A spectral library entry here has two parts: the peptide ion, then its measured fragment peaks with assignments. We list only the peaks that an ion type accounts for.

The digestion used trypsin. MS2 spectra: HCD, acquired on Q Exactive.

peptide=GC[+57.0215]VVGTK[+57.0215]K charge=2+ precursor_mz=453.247
129.10=34 (y1-H2O)
130.09=14 (y1-NH3)
133.04=7 (imm. C(cam))
147.11=27 (y1)
190.06=18 (a2)
218.06=100 (b2)
317.13=35 (b3)
332.23=24 (y2)
433.28=7 (y3)
472.29=6 (y4-H2O)
490.30=65 (y4)
571.36=8 (y5-H2O)
589.37=77 (y5)
688.44=47 (y6)
Confidence: 90%

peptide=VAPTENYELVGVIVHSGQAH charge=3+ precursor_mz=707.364
110.07=48 (imm. H)
136.08=25 (imm. Y)
143.12=50 (a2)
156.08=67 (y1)
171.11=72 (b2)
318.65=26 (y6(2+))
424.72=16 (y8(2+))
442.19=21 (PTEN internal)
499.23=44 (y5)
502.77=21 (y10(2+))
552.30=18 (y11(2+))
636.29=73 (y6)
650.66=100 (y18(3+))
734.30=25 (PTENYE internal)
735.36=56 (y7)
848.44=54 (y8)
876.44=17 (y16(2+))
926.96=18 (y17(2+))
975.49=19 (y18(2+))
1004.53=92 (y10)
1103.59=39 (y11)
Confidence: 99%

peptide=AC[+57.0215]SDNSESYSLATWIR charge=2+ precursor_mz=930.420
175.12=38 (y1)
204.08=24 (a2)
232.08=61 (b2)
288.20=20 (y2)
363.10=17 (C[+57.0215]SD internal)
434.14=13 (b4)
474.28=34 (y3)
575.33=44 (y4)
646.37=66 (y5)
759.46=31 (y6)
846.48=85 (y7)
1009.55=54 (y8)
1096.58=100 (y9)
1225.63=62 (y10)
1312.66=54 (y11)
1426.70=30 (y12)
1628.76=47 (y14)
Confidence: 99%

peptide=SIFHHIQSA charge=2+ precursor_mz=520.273
101.07=16 (imm. Q)
110.07=49 (imm. H)
120.08=47 (imm. F)
173.13=100 (a2)
177.09=17 (y2)
201.12=20 (b2)
287.13=8 (y3-H2O)
418.23=6 (y4)
422.19=18 (FHH internal)
432.23=10 (b7(2+))
468.24=10 (y8-NH3(2+))
485.25=8 (b4)
535.28=11 (IFHH internal)
555.29=10 (y5)
594.32=13 (a5)
622.31=28 (b5)
692.35=8 (y6)
735.40=16 (b6)
839.42=15 (y7)
Confidence: 90%